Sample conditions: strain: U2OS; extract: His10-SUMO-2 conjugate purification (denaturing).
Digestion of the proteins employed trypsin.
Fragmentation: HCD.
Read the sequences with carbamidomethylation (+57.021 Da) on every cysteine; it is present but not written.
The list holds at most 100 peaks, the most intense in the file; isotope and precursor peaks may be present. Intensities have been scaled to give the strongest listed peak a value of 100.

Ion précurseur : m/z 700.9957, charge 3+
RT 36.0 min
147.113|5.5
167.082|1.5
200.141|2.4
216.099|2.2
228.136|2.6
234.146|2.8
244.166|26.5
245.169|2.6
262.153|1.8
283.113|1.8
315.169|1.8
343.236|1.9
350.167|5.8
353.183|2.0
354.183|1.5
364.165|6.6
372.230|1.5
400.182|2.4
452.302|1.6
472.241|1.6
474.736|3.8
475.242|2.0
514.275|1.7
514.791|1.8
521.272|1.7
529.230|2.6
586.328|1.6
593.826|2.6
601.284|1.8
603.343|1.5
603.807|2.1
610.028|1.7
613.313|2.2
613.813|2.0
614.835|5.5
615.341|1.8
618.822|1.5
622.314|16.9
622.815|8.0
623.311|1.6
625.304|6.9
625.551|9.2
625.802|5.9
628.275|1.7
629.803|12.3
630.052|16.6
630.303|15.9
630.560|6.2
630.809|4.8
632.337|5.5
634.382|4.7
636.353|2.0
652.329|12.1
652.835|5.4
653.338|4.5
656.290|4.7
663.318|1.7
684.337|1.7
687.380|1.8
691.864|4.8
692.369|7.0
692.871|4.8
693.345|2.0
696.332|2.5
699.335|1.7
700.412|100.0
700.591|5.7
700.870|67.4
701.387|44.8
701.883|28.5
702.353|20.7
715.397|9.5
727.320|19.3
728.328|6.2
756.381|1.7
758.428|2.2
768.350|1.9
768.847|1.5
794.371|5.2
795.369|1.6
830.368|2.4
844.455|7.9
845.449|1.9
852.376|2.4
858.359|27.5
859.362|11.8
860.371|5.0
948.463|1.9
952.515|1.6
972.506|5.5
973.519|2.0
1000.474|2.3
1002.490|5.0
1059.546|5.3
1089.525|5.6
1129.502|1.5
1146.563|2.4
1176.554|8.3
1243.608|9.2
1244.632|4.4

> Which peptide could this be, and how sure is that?
ATGHAM(ox)AAMPSSQETAEAVPK (confidence 0.99)

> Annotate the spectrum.
ion	m/z
b9	858.36
y2	244.17
b8	727.32
y12++	622.31
b9 isotope	859.36
y7	715.40
y12	1243.61
y12++ isotope	622.82
y8	844.46
b8++	364.17
b8 isotope	728.33
y1	147.11
y9	972.51
y10	1059.55
b9 2nd isotope	860.37
b7	656.29
y2 isotope	245.17
int. PSSQE	529.23
int. PSSQ	400.18
a9	830.37
y11	1146.56
y12-H2O++	613.31
int. SQ	216.10
y12-H2O++ isotope	613.81
y3	343.24
y10-H2O++	521.27
b12	1129.50

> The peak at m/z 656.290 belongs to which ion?
m/z: 656.290 | Ion: b7 | Description: the first 7 residues (ATGHAMA), charge 1+

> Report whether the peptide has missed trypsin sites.
Missed cleavages: none.